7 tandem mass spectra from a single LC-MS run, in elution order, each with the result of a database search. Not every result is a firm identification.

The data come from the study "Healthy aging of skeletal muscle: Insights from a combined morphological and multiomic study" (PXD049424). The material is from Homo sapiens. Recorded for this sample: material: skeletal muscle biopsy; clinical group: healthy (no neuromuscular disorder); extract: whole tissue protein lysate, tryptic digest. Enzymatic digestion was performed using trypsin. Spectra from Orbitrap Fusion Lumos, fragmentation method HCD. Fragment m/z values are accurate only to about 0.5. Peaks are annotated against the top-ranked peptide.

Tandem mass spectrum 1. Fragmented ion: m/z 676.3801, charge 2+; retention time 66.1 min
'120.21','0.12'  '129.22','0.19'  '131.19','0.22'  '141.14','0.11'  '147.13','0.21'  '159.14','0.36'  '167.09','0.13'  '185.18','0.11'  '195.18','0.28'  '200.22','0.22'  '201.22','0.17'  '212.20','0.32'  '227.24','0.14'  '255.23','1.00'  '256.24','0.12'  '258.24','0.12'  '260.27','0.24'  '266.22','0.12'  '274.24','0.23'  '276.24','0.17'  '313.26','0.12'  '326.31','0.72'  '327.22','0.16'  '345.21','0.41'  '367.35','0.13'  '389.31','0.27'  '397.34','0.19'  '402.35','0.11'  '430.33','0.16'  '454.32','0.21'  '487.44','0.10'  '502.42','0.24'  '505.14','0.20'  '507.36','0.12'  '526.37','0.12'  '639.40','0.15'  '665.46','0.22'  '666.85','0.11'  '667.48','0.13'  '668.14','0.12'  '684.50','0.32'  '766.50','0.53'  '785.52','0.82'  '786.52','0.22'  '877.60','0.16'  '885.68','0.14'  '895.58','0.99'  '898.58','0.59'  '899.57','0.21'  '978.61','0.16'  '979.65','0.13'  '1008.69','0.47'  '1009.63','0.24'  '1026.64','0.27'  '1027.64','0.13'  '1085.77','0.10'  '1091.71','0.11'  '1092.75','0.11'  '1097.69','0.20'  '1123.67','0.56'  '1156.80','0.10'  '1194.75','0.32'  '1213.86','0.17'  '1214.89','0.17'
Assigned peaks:
m/z 129.22: y1-H2O
m/z 147.13: y1
m/z 227.24: a2
m/z 255.23: b2
m/z 260.27: y2
m/z 326.31: b3
m/z 397.34: y3
m/z 454.32: b4
m/z 526.37: y4
m/z 667.48: prec-H2O^2
m/z 684.50: y6
m/z 785.52: y7
m/z 786.52: y7 iso1
m/z 898.58: y8
m/z 899.57: y8 iso1
m/z 1026.64: y9
m/z 1027.64: y9 iso1
m/z 1097.69: y10
ID: (fo)-ILAQITGTEHLK, 0.85
Bonds covered: 9 of 11

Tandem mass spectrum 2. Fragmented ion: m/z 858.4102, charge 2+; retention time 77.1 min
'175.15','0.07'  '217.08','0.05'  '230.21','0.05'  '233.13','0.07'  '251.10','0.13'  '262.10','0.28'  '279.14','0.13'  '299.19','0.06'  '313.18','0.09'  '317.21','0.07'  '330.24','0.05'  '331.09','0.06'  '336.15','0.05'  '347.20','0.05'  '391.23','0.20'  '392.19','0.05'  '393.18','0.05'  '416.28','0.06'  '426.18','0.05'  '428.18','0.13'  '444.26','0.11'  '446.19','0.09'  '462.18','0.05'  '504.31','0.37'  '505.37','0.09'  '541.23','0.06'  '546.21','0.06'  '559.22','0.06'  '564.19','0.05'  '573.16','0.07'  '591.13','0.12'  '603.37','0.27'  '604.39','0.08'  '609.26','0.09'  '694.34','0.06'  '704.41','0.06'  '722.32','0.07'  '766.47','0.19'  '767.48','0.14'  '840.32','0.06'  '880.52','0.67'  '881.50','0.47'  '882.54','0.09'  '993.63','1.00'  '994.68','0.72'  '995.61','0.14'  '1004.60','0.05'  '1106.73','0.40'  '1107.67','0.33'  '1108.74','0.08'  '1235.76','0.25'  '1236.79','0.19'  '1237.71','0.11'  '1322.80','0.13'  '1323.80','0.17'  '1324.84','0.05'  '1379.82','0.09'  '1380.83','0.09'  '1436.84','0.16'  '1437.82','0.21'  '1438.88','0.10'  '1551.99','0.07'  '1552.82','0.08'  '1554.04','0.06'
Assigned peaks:
m/z 175.15: y1
m/z 251.10: a2
m/z 262.10: y2 or b2-NH3
m/z 279.14: b2
m/z 336.15: b3
m/z 391.23: y3
m/z 392.19: y3 iso1
m/z 393.18: b4
m/z 462.18: b5-H2O
m/z 504.31: y4
m/z 505.37: y4 iso1
m/z 591.13: b6-H2O
m/z 603.37: y5
m/z 604.39: y5 iso1
m/z 609.26: b6
m/z 694.34: a7
m/z 704.41: b7-H2O
m/z 722.32: b7
m/z 766.47: y6
m/z 881.50: y7
m/z 882.54: y7 iso1
m/z 1107.67: y9
m/z 1108.74: y9 iso1
m/z 1323.80: y11
m/z 1324.84: y11 iso1
m/z 1436.84: b13-H2O
m/z 1437.82: y13
m/z 1438.88: y13 iso1
m/z 1552.82: y14
ID: YDGGSEIIN(deam)YVLESR, 0.85; else YDGGSEIINYVLESR picked at isotope +1, 0.05
Deamidation and a 13C precursor both add about 1 Da.
Bonds covered: 12 of 14

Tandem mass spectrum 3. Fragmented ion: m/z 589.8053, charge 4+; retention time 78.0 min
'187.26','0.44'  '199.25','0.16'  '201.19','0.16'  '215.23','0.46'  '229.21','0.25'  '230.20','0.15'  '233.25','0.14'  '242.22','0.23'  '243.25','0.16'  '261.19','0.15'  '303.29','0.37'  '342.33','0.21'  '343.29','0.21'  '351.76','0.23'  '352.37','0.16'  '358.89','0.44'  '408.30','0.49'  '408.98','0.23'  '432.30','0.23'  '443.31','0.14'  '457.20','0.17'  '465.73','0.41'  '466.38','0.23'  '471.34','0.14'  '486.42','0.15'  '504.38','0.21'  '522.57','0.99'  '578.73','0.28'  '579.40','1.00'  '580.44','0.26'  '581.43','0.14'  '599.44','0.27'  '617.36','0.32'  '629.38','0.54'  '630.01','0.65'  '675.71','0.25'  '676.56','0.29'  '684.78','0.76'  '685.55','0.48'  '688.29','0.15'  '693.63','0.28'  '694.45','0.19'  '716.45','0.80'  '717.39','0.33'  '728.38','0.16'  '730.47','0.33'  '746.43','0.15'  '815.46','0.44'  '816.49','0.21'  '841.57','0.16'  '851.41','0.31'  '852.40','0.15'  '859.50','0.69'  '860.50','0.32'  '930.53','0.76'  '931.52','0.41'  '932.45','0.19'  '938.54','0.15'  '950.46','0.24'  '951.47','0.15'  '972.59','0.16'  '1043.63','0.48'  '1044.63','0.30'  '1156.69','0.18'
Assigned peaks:
m/z 303.29: y2
m/z 358.89: y5^2
m/z 408.30: y6^2
m/z 432.30: y3
m/z 522.57: y8^2
m/z 579.40: y4
m/z 580.44: y4 iso1
m/z 629.38: y10^2
m/z 684.78: y11^2
m/z 716.45: y5
m/z 717.39: y5 iso1
m/z 728.38: b6-H2O or b18^3
m/z 746.43: b6
m/z 815.46: y6
m/z 816.49: y6 iso1
m/z 930.53: y7
m/z 931.52: y7 iso1
m/z 1043.63: y8
m/z 1044.63: y8 iso1
m/z 1156.69: y9
ID: M(ox)EKDLLELQ(-nh3)TLIDVHFEQR, 0.70

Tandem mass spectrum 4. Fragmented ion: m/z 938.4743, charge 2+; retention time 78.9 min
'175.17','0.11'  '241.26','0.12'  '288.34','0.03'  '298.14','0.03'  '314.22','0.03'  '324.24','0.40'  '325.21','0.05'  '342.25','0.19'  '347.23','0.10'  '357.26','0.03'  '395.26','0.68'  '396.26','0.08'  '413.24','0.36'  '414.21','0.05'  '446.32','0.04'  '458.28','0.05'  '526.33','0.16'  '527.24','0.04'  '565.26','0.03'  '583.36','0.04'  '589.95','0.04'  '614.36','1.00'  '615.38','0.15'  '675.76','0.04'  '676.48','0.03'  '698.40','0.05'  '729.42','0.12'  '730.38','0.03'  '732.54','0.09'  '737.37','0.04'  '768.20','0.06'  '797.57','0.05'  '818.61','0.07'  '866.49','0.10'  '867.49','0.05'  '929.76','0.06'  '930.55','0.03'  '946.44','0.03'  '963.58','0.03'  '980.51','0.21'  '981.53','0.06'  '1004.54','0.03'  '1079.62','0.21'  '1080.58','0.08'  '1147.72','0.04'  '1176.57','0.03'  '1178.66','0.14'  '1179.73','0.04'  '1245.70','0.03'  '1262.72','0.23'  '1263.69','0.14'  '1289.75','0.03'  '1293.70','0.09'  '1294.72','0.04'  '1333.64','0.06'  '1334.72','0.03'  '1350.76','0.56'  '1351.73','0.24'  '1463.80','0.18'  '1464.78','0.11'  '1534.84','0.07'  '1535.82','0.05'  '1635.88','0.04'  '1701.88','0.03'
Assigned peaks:
m/z 175.17: y1
m/z 241.26: b2
m/z 314.22: a3
m/z 324.24: b3-H2O
m/z 342.25: b3
m/z 347.23: y3
m/z 395.26: b4-H2O
m/z 396.26: b4-H2O iso1
m/z 413.24: b4
m/z 414.21: b4 iso1
m/z 446.32: y4
m/z 526.33: b5
m/z 527.24: b5 iso1
m/z 583.36: b6
m/z 589.95: y11^2
m/z 614.36: y6
m/z 615.38: y6 iso1
m/z 698.40: b7
m/z 729.42: y7
m/z 730.38: y7 iso1
m/z 732.54: y14^2
m/z 797.57: b8
m/z 818.61: y16^2
m/z 866.49: y8
m/z 867.49: y8 iso1
m/z 929.76: prec-H2O^2
m/z 963.58: y9-NH3
m/z 980.51: y9
m/z 981.53: y9 iso1
m/z 1079.62: y10
m/z 1080.58: y10 iso1
m/z 1147.72: b11
m/z 1178.66: y11
m/z 1179.73: y11 iso1
m/z 1245.70: b12-NH3
m/z 1262.72: b12
m/z 1263.69: b12 iso1
m/z 1293.70: y12
m/z 1294.72: y12 iso1
m/z 1333.64: y13-NH3
m/z 1334.72: y13-NH3 iso1
m/z 1350.76: y13
m/z 1351.73: y13 iso1
m/z 1463.80: y14
m/z 1464.78: y14 iso1
m/z 1534.84: y15
m/z 1535.82: y15 iso1
m/z 1635.88: y16
m/z 1701.88: b17
ID: (fo)-LVTAIGDVVNHDPAVGDR, 0.85
Bonds covered: 14 of 17

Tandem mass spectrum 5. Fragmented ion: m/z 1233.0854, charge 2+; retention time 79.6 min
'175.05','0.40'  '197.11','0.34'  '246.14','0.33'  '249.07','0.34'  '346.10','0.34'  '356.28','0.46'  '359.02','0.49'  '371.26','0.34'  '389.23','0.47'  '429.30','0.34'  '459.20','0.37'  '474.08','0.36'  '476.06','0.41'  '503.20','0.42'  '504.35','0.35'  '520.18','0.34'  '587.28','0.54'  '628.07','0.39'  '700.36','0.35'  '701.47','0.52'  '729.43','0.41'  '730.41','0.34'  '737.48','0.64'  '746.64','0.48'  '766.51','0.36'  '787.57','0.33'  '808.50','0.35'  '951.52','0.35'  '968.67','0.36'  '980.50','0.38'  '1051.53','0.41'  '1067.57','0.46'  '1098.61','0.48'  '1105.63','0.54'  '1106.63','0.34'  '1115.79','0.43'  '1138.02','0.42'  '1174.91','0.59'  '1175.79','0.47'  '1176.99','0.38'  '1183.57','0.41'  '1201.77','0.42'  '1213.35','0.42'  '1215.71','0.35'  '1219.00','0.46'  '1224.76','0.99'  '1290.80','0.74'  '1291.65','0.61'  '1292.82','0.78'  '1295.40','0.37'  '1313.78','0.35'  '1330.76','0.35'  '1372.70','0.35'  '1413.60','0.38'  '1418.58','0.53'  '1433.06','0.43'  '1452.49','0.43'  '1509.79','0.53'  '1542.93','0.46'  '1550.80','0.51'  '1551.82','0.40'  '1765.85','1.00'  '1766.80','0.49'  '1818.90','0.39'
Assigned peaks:
m/z 175.05: y1
m/z 246.14: y2
m/z 371.26: b3
m/z 504.35: y4
m/z 587.28: b5
m/z 700.36: b6
m/z 787.57: b7
m/z 1105.63: y9
m/z 1106.63: y9 iso1
m/z 1291.65: y11
m/z 1550.80: y13
m/z 1551.82: y13 iso1
m/z 1765.85: y15
m/z 1766.80: y15 iso1
ID: KLETDISQMQGEMEDILQ(deam)EAR, 0.65; else KLETDISQMQ(deam)GEMEDILQEAR, 0.10; else KLETDISQMQGEMEDILQEAR picked at isotope +1, 0.05

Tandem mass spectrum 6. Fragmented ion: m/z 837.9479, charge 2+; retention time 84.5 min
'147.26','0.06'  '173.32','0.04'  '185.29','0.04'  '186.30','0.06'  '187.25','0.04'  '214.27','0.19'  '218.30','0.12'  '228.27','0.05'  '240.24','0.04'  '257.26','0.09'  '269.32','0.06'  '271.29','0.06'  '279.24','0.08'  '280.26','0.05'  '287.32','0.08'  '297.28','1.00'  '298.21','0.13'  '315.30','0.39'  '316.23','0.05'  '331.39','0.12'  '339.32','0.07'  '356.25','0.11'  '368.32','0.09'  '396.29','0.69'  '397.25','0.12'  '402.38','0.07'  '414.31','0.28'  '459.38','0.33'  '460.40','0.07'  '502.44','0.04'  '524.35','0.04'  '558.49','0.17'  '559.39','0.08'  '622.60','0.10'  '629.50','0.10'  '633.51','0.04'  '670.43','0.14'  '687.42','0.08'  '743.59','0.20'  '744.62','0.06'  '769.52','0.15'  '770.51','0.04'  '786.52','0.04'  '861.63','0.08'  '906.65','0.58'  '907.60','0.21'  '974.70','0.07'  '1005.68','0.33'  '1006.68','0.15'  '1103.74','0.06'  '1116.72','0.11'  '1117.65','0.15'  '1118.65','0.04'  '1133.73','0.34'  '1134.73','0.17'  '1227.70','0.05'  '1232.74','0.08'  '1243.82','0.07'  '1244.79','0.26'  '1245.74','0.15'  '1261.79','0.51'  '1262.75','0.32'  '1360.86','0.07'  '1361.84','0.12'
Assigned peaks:
m/z 147.26: y1
m/z 186.30: a2
m/z 214.27: b2
m/z 218.30: y2
m/z 287.32: a3
m/z 297.28: b3-H2O
m/z 315.30: b3
m/z 331.39: y3
m/z 396.29: b4-H2O
m/z 402.38: y4
m/z 414.31: b4
m/z 459.38: y5
m/z 460.40: y5 iso1
m/z 524.35: b5-H2O
m/z 558.49: y6
m/z 559.39: y6 iso1
m/z 629.50: y7
m/z 670.43: b6
m/z 743.59: y8
m/z 744.62: y8 iso1
m/z 769.52: b7
m/z 770.51: b7 iso1
m/z 786.52: y15-H2O^2
m/z 906.65: y9
m/z 907.60: y9 iso1
m/z 1005.68: y10
m/z 1006.68: y10 iso1
m/z 1116.72: y11-NH3
m/z 1117.65: b10
m/z 1118.65: b10 iso1
m/z 1133.73: y11
m/z 1134.73: y11 iso1
m/z 1243.82: y12-H2O
m/z 1244.79: y12-NH3
m/z 1245.74: y12-NH3 iso1
m/z 1261.79: y12
m/z 1262.75: y12 iso1
m/z 1360.86: y13
ID: (fo)-GQTVQQVYNAVGALAK, 0.85
Bonds covered: 14 of 15

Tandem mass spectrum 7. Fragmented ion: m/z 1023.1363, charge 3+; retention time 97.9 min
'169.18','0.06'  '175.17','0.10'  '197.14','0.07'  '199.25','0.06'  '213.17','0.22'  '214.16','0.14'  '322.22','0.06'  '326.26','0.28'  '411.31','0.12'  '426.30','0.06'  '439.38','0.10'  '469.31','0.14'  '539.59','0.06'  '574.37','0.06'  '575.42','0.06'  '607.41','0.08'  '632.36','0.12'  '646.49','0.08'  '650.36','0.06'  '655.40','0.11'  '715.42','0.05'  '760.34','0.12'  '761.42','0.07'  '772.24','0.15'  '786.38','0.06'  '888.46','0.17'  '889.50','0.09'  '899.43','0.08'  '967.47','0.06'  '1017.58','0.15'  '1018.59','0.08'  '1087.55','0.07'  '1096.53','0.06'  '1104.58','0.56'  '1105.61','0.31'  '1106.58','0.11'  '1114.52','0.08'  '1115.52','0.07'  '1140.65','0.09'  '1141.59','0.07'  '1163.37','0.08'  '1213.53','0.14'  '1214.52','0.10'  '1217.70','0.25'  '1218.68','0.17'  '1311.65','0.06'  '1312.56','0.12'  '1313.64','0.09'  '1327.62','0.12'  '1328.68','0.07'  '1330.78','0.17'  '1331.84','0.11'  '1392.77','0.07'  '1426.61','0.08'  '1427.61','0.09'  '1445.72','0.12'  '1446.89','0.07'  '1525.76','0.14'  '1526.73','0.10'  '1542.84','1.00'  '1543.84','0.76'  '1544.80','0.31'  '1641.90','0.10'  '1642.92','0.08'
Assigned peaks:
m/z 175.17: y1
m/z 197.14: b2-NH3
m/z 322.22: y2
m/z 426.30: b4
m/z 469.31: y3
m/z 632.36: y4
m/z 760.34: y5
m/z 761.42: y5 iso1
m/z 772.24: y12^2
m/z 888.46: y6
m/z 889.50: y6 iso1
m/z 1017.58: y7
m/z 1018.59: y7 iso1
m/z 1087.55: y8-NH3
m/z 1104.58: y8
m/z 1105.61: y8 iso1
m/z 1163.37: b9-NH3
m/z 1217.70: y9
m/z 1327.62: b10
m/z 1328.68: b10 iso1
m/z 1330.78: y10
m/z 1331.84: y10 iso1
m/z 1426.61: b11
m/z 1427.61: y22^2
m/z 1445.72: y11
m/z 1446.89: y11 iso1
m/z 1525.76: b12 or y12-NH3
m/z 1542.84: y12
m/z 1543.84: y12 iso1
m/z 1641.90: y13
m/z 1642.92: y13 iso1
ID: VNPDC(gsh)GSTTFVVPDLLSEQQYFFR, 0.75